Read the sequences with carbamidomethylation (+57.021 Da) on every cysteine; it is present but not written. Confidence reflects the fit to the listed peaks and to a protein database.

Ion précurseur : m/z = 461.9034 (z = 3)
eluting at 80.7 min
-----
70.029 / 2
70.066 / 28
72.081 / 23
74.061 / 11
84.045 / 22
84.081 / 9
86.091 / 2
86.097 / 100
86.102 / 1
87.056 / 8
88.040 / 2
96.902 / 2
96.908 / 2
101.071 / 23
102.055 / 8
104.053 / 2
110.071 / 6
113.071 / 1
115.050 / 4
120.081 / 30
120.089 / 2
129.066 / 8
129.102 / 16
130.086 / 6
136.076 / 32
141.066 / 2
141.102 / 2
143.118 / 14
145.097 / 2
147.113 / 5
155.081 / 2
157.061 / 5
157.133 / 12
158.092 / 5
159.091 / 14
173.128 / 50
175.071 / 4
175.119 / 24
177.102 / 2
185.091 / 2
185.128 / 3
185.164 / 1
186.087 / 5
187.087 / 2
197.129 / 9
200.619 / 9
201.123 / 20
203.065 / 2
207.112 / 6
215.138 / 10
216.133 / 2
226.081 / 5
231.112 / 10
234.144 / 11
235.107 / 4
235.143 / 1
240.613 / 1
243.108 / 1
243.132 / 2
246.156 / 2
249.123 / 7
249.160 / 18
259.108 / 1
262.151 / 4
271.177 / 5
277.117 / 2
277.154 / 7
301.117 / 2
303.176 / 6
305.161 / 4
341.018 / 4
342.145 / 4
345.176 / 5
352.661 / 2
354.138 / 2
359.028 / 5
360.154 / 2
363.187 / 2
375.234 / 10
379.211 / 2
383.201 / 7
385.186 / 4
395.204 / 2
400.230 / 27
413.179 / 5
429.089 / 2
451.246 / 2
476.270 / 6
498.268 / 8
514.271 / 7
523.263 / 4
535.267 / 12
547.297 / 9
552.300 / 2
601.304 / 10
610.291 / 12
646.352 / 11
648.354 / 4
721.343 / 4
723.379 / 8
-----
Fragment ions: y1 +R at 175.119 | y2 +A at 246.156 | y3 +G at 303.176 | y4 +P at 400.230 | y4^2+ at 200.619 | y5 +N at 514.271 | y6 +S at 601.304 | b2 +GA at 129.066 | b3 +G at 186.087 | y4-NH3 at 383.201 | y5-NH3^2+ at 249.123 | a2 at 101.071 | a3 at 158.092 | imm(P) at 70.066 | imm(E-H2O) at 84.045 | imm(L/I) at 86.097 | imm(N) at 87.056 | imm(E) at 102.055
Putative IDs: {"GAGIENQLSNPGAR": "99%"}
Theoretical neutral mass: 1382.6902 Da
Bond coverage: 8 of 13
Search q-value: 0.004

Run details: The analysed material came from Phormidium sp. OSCR. Stable isotope probing with 13C-bicarbonate combined with metaproteomics was used to follow carbon transfer from the cyanobacterium Candidatus Phormidium alkaliphilum to heterotrophic members of an alkaliphilic soda-lake consortium. Cultures from a stirred photobioreactor received 2% 13C bicarbonate under a 16:8 h light:dark cycle. Samples were taken initially and at the end of each day and night over two days. Sample conditions: material: cell pellet; treatment: 13C-bicarbonate (2% 13C); setting: stirred photobioreactor, 16:8 h light:dark. Enzyme used for proteolysis: trypsin. These are HCD spectra acquired on Q Exactive.